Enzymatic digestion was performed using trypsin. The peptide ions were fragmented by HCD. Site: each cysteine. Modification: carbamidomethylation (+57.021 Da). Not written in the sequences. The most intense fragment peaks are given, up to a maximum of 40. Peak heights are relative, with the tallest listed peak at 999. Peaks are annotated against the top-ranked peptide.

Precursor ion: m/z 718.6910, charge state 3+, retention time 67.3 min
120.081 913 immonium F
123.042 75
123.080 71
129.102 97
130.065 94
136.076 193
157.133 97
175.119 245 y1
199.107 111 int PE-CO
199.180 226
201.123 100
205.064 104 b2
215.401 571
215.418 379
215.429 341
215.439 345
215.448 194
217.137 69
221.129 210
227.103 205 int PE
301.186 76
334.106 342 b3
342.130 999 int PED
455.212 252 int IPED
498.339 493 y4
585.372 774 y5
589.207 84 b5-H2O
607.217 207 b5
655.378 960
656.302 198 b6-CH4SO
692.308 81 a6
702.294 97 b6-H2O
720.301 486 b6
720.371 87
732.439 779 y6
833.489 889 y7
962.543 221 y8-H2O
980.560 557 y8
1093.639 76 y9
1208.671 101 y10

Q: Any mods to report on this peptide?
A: Yes; oxidation on M1.

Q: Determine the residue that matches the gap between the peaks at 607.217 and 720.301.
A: The interval measures 113.084 and matches leucine or isoleucine (L/I), residue mass 113.084.

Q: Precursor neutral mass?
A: 2153.051 Da. Working: subtract the proton mass 1.00728 from the m/z, then multiply by 3.

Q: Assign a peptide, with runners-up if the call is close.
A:
1. M[Oxidation]GESWIPEDLFTFSPILR | 0.99

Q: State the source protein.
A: Heme A synthase COX15 (COX15, Q7KZN9, Homo sapiens), residues 296 to 313.

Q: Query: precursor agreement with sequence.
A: By calculation the m/z is 718.6907, which means an error of +0.4 ppm.